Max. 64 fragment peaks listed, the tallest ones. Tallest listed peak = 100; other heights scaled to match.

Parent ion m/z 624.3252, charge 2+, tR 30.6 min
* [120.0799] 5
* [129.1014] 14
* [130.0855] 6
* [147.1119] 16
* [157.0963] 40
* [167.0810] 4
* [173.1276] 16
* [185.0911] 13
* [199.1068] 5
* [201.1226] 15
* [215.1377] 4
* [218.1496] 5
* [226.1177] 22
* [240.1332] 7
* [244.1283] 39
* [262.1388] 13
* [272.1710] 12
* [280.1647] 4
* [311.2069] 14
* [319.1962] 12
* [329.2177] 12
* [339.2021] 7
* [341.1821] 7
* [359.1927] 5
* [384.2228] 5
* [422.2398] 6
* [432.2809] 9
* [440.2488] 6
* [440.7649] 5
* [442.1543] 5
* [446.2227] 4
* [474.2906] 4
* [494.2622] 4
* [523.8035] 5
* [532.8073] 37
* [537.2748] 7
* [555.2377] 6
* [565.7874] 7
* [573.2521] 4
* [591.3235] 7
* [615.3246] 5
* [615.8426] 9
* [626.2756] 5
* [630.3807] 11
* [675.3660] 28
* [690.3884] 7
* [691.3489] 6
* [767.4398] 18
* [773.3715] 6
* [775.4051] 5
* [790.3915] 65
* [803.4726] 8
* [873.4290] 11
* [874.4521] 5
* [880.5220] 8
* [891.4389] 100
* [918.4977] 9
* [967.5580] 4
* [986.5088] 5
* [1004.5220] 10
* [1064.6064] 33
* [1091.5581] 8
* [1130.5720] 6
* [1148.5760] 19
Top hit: VGSLTN[Deamidated]GGELTAK (very strong)
Mods: deamidation on N6
Chemical formula: C52H90N14O21
Error: -3.7 ppm
Share of listed intensity explained: 59%
Bond coverage: 10 of 12
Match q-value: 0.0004
From protein: Copper-containing nitrite reductase (Fjoh_2418, A5FH74)
Position in protein: 232-244
Species: Flavobacterium johnsoniae
Measured neutral mass: 1246.636 Da
Marked peaks: 147.1119 -> y1; 218.1496 -> y2; 319.1962 -> y3; 432.2809 -> y4; 675.3660 -> y7; 790.3915 -> y8; 891.4389 -> y9; 446.2227 -> y9 2+; 1004.5220 -> y10; 1091.5581 -> y11; 1148.5760 -> y12; 157.0963 -> b2; 244.1283 -> b3; 130.0855 -> y1-NH3; 201.1226 -> y2-NH3; 773.3715 -> y8-NH3; 873.4290 -> y9-H2O; 986.5088 -> y10-H2O; 537.2748 -> y11-H2O 2+; 1130.5720 -> y12-H2O; 565.7874 -> y12-H2O 2+; 226.1177 -> b3-H2O; 339.2021 -> b4-H2O; 440.2488 -> b5-H2O; 129.1014 -> a2; 615.3246 -> p-H2O 2+; 215.1377 -> internal-LT; 359.1927 -> internal-GSLT

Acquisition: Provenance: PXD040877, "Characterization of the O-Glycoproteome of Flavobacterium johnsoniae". Organism(s): Flavobacterium johnsoniae UW101. The sample: strain: UW101; extract: SDS-PAGE gel bands, trypsin digest. The sample was digested using trypsin. The peptides were measured on Orbitrap Fusion Lumos.